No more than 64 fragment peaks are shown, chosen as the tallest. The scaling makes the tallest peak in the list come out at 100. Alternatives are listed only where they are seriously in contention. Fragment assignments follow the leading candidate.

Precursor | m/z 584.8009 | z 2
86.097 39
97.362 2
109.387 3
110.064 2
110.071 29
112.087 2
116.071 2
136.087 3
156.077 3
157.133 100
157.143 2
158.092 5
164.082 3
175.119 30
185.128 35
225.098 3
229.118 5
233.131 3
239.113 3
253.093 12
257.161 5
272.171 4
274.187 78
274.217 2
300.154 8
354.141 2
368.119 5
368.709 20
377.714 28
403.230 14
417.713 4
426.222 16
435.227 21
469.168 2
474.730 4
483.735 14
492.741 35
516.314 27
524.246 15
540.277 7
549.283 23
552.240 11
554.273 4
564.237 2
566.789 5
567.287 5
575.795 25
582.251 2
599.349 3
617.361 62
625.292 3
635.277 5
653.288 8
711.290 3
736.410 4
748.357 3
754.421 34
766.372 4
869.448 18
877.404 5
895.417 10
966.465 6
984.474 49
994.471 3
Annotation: 175.119 (y1 +R), 274.187 (y2 +V), 403.230 (y3 +E), 516.314 (y4 +L), 617.361 (y5 +T), 754.421 (y6 +H), 377.714 (y6^2), 869.448 (y7 +D), 435.227 (y7^2), 984.474 (y8 +D), 492.741 (y8^2), 549.283 (y9^2 +L), 185.128 (b2 +AL), 300.154 (b3 +D), 552.240 (b5 +DH), 653.288 (b6 +T), 766.372 (b7 +L), 895.417 (b8 +E), 158.092 (y1-NH3), 257.161 (y2-NH3), 599.349 (y5-H2O), 736.410 (y6-H2O), 368.709 (y6-H2O^2), 426.222 (y7-H2O^2), 966.465 (y8-H2O), 483.735 (y8-H2O^2), 540.277 (y9-H2O^2), 635.277 (b6-H2O), 748.357 (b7-H2O), 877.404 (b8-H2O), 157.133 (a2), 524.246 (a5), 625.292 (a6), 575.795 (precursor-H2O^2), 225.098 (internal DH-CO), 229.118 (internal LD), 239.113 (internal HT), 253.093 (internal DH), 354.141 (internal DHT), 368.119 (internal DDH), 469.168 (internal DDHT), 86.097 (immonium L/I), 110.071 (immonium H), 112.087 (immonium R-NH3)
Putative IDs:
- ALDDHTLEVR (0.99)
Intensity explained: 93% | Bonds covered: 9 of 9 | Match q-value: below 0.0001 | Observed mass: 1167.587 Da

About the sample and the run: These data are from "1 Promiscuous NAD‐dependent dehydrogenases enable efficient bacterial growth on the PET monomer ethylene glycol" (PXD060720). Sample species: Paracoccus denitrificans SD1. The sample: material: cells. Proteins were digested with trypsin. Instrument and fragmentation method: Orbitrap Exploris 480, HCD.